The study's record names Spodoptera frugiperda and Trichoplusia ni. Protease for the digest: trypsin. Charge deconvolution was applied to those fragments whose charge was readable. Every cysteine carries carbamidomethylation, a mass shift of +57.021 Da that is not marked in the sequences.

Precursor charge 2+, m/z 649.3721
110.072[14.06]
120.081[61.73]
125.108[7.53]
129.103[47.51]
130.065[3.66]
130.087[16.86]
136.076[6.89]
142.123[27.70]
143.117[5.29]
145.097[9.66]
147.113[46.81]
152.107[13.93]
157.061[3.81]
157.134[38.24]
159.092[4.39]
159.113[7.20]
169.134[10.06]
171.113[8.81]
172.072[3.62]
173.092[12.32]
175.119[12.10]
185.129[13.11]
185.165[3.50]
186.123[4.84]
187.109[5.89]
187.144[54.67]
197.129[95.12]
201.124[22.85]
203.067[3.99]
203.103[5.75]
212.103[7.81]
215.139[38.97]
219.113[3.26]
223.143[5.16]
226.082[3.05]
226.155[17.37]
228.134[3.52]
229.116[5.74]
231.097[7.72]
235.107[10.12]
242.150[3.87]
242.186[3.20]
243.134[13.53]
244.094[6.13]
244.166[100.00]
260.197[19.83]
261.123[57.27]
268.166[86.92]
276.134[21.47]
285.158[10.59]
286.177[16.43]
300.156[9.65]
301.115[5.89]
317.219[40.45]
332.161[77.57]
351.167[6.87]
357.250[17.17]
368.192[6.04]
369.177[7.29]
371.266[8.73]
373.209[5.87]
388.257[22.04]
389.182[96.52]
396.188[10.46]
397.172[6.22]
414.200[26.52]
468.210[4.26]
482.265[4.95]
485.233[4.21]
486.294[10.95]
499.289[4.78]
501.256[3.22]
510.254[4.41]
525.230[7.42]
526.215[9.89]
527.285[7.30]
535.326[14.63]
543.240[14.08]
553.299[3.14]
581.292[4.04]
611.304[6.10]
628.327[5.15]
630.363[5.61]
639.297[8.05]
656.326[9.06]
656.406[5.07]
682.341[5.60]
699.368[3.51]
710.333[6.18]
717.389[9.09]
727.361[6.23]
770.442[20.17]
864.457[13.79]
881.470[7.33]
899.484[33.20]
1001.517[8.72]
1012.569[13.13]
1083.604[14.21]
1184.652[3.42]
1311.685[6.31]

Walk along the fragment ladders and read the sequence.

With m/z 649.3721 and charge 2+, the precursor has a neutral mass of 1296.730 Da.

Series: y; read from: C-terminus; start: water plus a proton (19.018):
y1 147.113: +128.095 = K
y2 244.166: +97.053 = P
y3 357.250: +113.084 = L/I
y4 486.294: +129.044 = E
y? 770.442: +284.148 = a gap consistent with Q + R
y? 899.484: +129.042 = E
y? 1012.569: +113.085 = L/I
y? 1083.604: +71.035 = A
y? 1184.652: +101.048 = T
Delta mass, final y ion to intact peptide (MH+): 113.08 = L/I

Here is the b series, read from the N-terminus and starting from a proton (1.007):
b2 215.139: +214.132 = a gap consistent with L/I + T
b3 286.177: +71.038 = A
b? 699.368: +413.191 = residues left unassigned

b 699.368 plus y 770.442 differs from the neutral mass plus two protons by 171.07 = a gap consistent with G + N
b 699.368 plus y 486.294 differs from the neutral mass plus two protons by 113.08 = L/I

Partial sequence: LTALE[171.07 Da]LELPK. Read L as L or I.

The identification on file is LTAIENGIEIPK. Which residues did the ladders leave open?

171.07 = NG (calculated 171.064)
Total: 1296.729 Da calculated, 1296.730 Da from the precursor.

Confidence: firm
Peaks accounted for: 244.166: y2; 197.129: b2-18; 268.166: b3-18; 187.144: a2; 129.103: y1-18; 147.113: y1; 215.139: b2; 899.484: y8; 414.200: internal IENG; 770.442: y7; 226.155: y2-18; 357.250: y3; 130.087: y1-17; 286.177: b3; 1083.604: y10; 1012.569: y9; 486.294: y4; 285.158: internal NGI; 300.156: internal GIE; 881.470: y8-18; 301.115: internal ENG; 682.341: b7-17; 699.368: b7; 1184.652: y11